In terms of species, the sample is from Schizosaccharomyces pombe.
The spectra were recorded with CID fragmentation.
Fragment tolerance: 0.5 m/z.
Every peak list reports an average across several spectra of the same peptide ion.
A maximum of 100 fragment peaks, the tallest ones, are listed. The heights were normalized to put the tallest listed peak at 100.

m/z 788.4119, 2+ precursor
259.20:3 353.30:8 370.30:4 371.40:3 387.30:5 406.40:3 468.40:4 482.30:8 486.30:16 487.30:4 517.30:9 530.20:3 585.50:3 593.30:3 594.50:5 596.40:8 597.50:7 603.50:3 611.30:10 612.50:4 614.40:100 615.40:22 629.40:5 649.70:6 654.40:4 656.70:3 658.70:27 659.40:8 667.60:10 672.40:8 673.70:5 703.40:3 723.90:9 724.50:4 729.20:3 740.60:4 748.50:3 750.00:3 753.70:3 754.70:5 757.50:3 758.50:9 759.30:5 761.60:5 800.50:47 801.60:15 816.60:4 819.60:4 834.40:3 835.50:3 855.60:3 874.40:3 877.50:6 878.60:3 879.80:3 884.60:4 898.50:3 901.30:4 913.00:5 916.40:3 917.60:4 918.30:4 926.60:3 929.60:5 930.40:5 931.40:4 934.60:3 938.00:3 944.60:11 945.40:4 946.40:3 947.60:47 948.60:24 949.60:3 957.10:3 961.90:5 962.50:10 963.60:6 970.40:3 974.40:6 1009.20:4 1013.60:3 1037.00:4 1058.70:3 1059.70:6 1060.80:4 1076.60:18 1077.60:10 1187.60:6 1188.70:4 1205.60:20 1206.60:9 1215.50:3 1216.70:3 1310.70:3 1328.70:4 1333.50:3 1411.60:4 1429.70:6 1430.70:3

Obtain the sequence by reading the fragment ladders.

Converting the precursor at m/z 788.4119 (2+) to neutral mass gives 1574.809 Da.

y ladder, starting at 19.018 for water plus a proton, read from the C-terminus:
y? 517.30: +498.28 = an unread stretch
y? 614.40: +97.10 = P
y? 800.50: +186.10 = W
y? 947.60: +147.10 = F
y? 1076.60: +129.00 = E
y? 1205.60: +129.00 = E
What remains between the final y ion and the whole peptide (MH+)? 370.22 = an unread stretch

Reading the b ions from the N-terminus, with a proton (1.007) as the start:
b? 629.40: +628.39 = an unread stretch
b? 962.50: +333.10 = possibly F + W, or M(+15.99) + W
b? 1215.50: +253.00 = possibly P + R
b? 1328.70: +113.20 = L/I
b? 1429.70: +101.00 = T
Delta mass, final b ion to full peptide (MH+ minus water): 128.11 = K/Q

Given the precursor mass, the b ion at 1215.50 and the y ion at 517.30 break bonds that are 155.98 apart: R

Together the steps give {370.22}EEFWPRLT(K/Q), with each open stretch written as its mass. Any L could be I.

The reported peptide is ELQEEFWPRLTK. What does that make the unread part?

Gap 370.22 -> ELQ (370.185)
Whole peptide: calculated 1574.809 Da, measured 1574.809.

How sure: firm, 99%
Fragment ions: 353.30 b3-H2O | 482.30 b4-H2O | 517.30 y4 | 596.40 y5-H2O | 611.30 b5-H2O | 614.40 y5 | 615.40 y5 M+1 | 629.40 b5 | 667.60 y10 2+ | 723.90 y11 2+ | 800.50 y6 | 801.60 y6 M+1 | 929.60 y7-H2O | 947.60 y7 | 948.60 y7 M+1 | 962.50 b7 | 963.60 b7 M+1 | 1076.60 y8 | 1077.60 y8 M+1 | 1205.60 y9 | 1206.60 y9 M+1 | 1215.50 b9 | 1216.70 b9 M+1 | 1310.70 b10-H2O | 1328.70 b10 | 1429.70 b11 | 1430.70 b11 M+1